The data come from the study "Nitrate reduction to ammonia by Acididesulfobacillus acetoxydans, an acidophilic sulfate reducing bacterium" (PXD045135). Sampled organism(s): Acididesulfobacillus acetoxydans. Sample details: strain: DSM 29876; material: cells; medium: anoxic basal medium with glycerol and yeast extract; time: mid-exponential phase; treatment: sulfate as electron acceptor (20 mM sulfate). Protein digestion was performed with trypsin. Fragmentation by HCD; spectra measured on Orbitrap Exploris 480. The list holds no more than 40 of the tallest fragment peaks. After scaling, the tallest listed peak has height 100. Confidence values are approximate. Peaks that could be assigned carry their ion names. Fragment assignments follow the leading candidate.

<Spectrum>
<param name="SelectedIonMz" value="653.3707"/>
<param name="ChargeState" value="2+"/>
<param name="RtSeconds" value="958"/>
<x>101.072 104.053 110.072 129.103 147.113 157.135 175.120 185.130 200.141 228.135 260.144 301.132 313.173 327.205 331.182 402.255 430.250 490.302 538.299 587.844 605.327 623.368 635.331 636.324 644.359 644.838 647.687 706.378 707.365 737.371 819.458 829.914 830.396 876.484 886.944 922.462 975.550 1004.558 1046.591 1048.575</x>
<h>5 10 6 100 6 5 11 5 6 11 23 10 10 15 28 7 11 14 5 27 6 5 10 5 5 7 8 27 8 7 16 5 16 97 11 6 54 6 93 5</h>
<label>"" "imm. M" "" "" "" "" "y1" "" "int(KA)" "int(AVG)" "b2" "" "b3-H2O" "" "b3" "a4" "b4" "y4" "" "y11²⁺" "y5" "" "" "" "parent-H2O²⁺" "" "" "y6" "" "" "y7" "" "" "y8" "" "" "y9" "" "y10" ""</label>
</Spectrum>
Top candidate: MKAVGITDTTLR - confident, 99%
Mods: none; Chemical formula: C55H100N16O18S; Intensity explained: 64%; Bonds covered: 9 of 11; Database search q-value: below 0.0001; Protein: Acetyl-CoA carboxylase (DEACI_2500, A0A8S0WGS3); Species: Acididesulfobacillus acetoxydans